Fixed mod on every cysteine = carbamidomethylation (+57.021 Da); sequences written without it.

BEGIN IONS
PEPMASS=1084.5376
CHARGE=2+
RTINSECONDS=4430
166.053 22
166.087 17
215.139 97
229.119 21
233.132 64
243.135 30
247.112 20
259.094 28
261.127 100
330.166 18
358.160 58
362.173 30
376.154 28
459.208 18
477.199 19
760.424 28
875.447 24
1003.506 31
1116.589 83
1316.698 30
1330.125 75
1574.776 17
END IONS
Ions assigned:
b2+	243.135
b6+	760.424
b7+	875.447
b8+	1003.506
b9+	1116.589
b11+	1316.698
b13+	1574.776
y3-H2O+	330.166
y4-H2O+	477.199
a2+	215.139
internal-LD	229.119
internal-M[Oxidation]L-CO	233.132
internal-VM[Oxidation]	247.112
internal-EE	259.094
internal-M[Oxidation]L	261.127
internal-VEE	358.160
internal-M[Oxidation]LT	362.173
internal-EVM[Oxidation]	376.154
internal-TVEE	459.208
Interpretation: IEFEKLDQITVEEVM[Oxidation]LTD, probable
PTMs: oxidation on M15
Calculated mass: 2167.0606 Da
Mass error: +0.0 ppm
Intensity explained: 87%
Backbone bonds with an ion: 7 of 17
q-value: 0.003
Source protein: Cyclic di-AMP receptor B (darB, O31698)
Residues: 76-93
Species: Bacillus subtilis
Observed mass: 2167.061 Da

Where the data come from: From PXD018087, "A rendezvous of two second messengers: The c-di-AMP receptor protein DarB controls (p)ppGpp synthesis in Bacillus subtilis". Sample: Bacillus subtilis subsp. subtilis str. 168. Experimental condition: strain: 168; material: affinity pull-down eluate; extract: SDS-PAGE gel band, in-gel trypsin digest. The protease used was trypsin. MS2 fragmentation method: HCD.